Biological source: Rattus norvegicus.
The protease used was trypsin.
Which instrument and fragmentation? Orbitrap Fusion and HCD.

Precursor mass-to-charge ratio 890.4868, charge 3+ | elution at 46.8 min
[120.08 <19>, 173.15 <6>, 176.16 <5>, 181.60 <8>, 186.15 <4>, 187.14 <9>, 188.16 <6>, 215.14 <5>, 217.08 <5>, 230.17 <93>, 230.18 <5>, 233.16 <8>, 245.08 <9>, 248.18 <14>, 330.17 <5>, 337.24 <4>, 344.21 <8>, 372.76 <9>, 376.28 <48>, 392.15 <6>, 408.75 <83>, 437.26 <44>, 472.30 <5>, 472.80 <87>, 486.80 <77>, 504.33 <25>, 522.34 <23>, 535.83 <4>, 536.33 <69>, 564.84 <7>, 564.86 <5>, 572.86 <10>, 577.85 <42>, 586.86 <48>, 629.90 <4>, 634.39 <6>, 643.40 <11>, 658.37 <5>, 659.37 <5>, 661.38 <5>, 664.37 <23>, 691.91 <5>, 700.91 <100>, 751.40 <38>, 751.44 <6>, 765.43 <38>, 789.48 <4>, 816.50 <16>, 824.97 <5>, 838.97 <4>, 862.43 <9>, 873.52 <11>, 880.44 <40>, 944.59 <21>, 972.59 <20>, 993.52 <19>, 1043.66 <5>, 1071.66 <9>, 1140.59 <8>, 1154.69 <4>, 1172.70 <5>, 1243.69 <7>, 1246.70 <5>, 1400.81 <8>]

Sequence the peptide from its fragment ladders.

Precursor (3+) at m/z 890.4868: neutral mass 2668.439 Da.

y ladder as read from the C-terminus, with water plus a proton (19.018) as the base:
y1 376.28: +357.26 = K(+229.16)
y2 504.33: +128.05 = Q
y3 664.37: +160.04 = C(+57.02)
y4 751.40: +87.03 = S
y5 880.44: +129.04 = E
y6 993.52: +113.08 = L/I
y7 1140.59: +147.07 = F
The whole peptide (MH+) lies 1528.86 above the last y ion, matching unidentified residues

We read the b series from the N-terminus, starting from a proton (1.007):
b1 344.21: +343.20 = N with the terminal +229.16
b3 816.50: +472.29 = a gap that fits D + K(+229.16) (order open)
b4 873.52: +57.02 = G
b5 972.59: +99.07 = V
b6 1071.66: +99.07 = V
b7 1172.70: +101.04 = T
b9 1400.81: +228.11 = a gap that fits D + L/I, or E + V, or M + P (order open)

b 1400.81 plus y 1140.59 differs from the neutral mass plus two protons by 129.05 = E

Putting the steps together: [+229.1629]-N[472.29 Da]GVVT[228.11 Da]EFLESC[+57.0215]QK[+229.1629]. This is not a full sequence. L = Leu or Ile.

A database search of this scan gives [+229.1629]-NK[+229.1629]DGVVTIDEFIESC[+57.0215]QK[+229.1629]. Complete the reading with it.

The gap of 472.29 is K[+229.1629]D, calculated 472.285.
The gap of 228.11 is ID, calculated 228.111.
Calculated mass 2668.435 Da; observed 2668.439 Da.

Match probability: 0.99
Matched peaks: 120.08 [F immonium], 187.14 [int. TI-CO], 215.14 [int. TI], 217.08 [int. ES], 230.17 [whole tag], 245.08 [int. DE], 330.17 [int. TID], 344.21 [b1], 376.28 [y1], 392.15 [int. DEF], 408.75 [b3++], 437.26 [b4++], 486.80 [b5++], 504.33 [y2], 536.33 [b6++], 577.85 [b7-H2O++], 586.86 [b7++], 634.39 [b8-H2O++], 643.40 [b8++], 664.37 [y3], 691.91 [b9-H2O++], 700.91 [b9++], 751.40 [y4], 765.43 [b10++], 816.50 [b3], 838.97 [b11++], 862.43 [y5-H2O], 873.52 [b4], 880.44 [y5], 944.59 [a5], 972.59 [b5], 993.52 [y6], 1043.66 [a6], 1071.66 [b6], 1140.59 [y7], 1154.69 [b7-H2O], 1172.70 [b7], 1400.81 [b9]